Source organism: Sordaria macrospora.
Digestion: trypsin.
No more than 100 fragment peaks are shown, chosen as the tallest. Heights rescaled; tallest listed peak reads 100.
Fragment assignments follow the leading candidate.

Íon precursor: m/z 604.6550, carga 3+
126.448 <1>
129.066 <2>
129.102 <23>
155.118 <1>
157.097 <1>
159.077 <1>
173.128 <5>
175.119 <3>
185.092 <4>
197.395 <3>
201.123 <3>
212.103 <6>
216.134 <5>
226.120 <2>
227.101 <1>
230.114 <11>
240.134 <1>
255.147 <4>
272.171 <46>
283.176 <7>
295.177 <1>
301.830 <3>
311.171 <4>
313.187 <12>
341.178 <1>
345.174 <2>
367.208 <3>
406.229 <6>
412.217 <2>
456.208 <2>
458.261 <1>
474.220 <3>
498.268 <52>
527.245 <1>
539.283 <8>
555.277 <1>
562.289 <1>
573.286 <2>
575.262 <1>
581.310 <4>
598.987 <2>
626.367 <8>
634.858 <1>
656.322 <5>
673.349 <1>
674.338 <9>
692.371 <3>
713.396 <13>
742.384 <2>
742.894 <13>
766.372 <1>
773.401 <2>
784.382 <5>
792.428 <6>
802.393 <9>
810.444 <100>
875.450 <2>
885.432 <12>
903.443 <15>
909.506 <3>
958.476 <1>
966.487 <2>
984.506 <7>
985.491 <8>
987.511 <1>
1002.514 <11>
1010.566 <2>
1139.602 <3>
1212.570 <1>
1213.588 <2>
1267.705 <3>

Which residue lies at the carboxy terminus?
The residue is arginine (R).

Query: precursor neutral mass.
With 1.00728 as the proton mass, (m/z − 1.00728) × 3 = 1810.943 Da.

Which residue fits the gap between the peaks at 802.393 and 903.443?
The separation is 101.050, consistent with threonine (T) at residue mass 101.048.

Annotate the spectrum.
m/z 810.444: y7
m/z 498.268: y4
m/z 272.171: y2
m/z 903.443: b9
m/z 713.396: y6
m/z 885.432: b9-H2O
m/z 313.187: internal-PSK
m/z 1002.514: b10
m/z 230.114: b3
m/z 802.393: b8
m/z 626.367: y5
m/z 985.491: b10-NH3
m/z 539.283: internal-PSKPE
m/z 984.506: b10-H2O
m/z 212.103: b3-H2O
m/z 792.428: y7-H2O
m/z 173.128: internal-TV-CO
m/z 784.382: b8-H2O
m/z 656.322: b7-NH3
m/z 216.134: internal-SK
m/z 311.171: b4-H2O
m/z 185.092: internal-PS
m/z 255.147: y2-NH3
m/z 909.506: y8
m/z 1139.602: y10
m/z 175.119: y1
m/z 1267.705: y11
m/z 201.123: internal-TV
m/z 474.220: internal-TDKE
m/z 598.987: parent-NH3^3
m/z 1010.566: y9
m/z 742.384: y13^2
m/z 875.450: a9
m/z 412.217: b5-H2O
m/z 129.066: b2
m/z 295.177: internal-PSK-H2O
m/z 227.101: internal-PE
m/z 673.349: b7
m/z 159.077: internal-GT
m/z 527.245: b6-H2O
m/z 458.261: internal-KETV
m/z 157.097: internal-PS-CO

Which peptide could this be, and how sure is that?
AGTVTDKETVPSKPEPR
Probability correct: 0.99

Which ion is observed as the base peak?
The signal at m/z 810.444 is annotated y7: the last 7 residues (PSKPEPR), charge 1+.

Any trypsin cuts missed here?
Cleavage was missed after K7, for a total of 1.

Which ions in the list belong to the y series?
y1, y2, y4, y5, y6, y7, y8, y9, y10, y11 and y13.